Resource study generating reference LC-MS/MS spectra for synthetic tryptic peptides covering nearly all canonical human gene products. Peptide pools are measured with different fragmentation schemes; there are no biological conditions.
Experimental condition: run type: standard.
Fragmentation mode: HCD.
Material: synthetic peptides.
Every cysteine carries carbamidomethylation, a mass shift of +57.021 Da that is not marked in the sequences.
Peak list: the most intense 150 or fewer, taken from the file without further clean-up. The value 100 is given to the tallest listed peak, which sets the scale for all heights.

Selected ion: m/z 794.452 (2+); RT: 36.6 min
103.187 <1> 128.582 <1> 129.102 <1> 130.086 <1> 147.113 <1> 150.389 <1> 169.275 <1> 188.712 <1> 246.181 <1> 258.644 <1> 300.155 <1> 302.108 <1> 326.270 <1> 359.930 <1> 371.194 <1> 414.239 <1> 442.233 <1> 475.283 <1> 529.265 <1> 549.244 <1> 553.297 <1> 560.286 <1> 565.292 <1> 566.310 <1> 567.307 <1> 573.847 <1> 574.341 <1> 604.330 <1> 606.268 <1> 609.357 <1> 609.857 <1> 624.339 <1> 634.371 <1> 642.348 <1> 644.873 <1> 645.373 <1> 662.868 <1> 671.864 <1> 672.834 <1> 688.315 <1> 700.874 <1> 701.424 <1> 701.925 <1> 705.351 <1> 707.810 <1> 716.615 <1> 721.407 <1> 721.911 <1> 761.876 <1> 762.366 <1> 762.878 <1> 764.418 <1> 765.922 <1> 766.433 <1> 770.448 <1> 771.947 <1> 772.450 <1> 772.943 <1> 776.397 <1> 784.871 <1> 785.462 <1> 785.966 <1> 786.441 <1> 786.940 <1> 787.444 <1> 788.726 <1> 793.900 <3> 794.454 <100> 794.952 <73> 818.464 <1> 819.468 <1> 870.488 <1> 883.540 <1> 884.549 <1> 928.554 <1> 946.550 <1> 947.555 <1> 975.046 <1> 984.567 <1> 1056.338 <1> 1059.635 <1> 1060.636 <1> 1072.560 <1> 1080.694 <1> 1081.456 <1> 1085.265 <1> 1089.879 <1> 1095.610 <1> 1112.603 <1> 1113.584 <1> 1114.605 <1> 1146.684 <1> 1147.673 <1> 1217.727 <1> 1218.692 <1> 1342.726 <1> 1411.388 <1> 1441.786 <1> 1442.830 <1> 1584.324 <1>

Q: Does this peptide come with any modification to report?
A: No, there is none to report.

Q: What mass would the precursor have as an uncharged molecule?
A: The calculation (m/z − 1.00728) × 2 returns 1586.889 Da.

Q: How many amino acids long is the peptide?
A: Residue count: 15.

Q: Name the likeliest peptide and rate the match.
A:
1) ADLAASLKLTETQVK [99%]

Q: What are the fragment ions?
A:
129.10  y1-H2O
130.09  y1-NH3
147.11  y1
246.18  y2
300.16  b3
371.19  b4
414.24  a5
442.23  b5
475.28  y4
529.27  b6
573.85  y10²⁺
604.33  y5
609.36  y11²⁺
609.86  y11²⁺ 13C
624.34  b7-H2O
642.35  b7
644.87  y12²⁺
645.37  y12²⁺ 13C
662.87  b13-H2O²⁺
671.86  b13²⁺
701.42  y13²⁺
701.93  y13²⁺ 13C
721.41  b14²⁺
721.91  b14²⁺ 13C
770.45  b8
785.46  precursor-H2O²⁺
785.97  precursor-H2O²⁺ 13C
794.45  precursor²⁺
794.95  precursor²⁺ 13C
818.46  y7
819.47  y7 13C
883.54  b9
884.55  b9 13C
928.55  y8-H2O
946.55  y8
947.56  y8 13C
984.57  b10
1059.64  y9
1060.64  y9 13C
1095.61  b11-H2O
1146.68  y10
1217.73  y11
1342.73  b13
1441.79  b14

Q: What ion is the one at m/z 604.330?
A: What appears at m/z 604.330 is y5, namely the last 5 residues (ETQVK), charge 1+.

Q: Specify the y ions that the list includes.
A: y1, y2, y4, y5, y7, y8, y9, y10, y11, y12 and y13.

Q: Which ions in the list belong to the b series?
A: b3, b4, b5, b6, b7, b8, b9, b10, b13 and b14.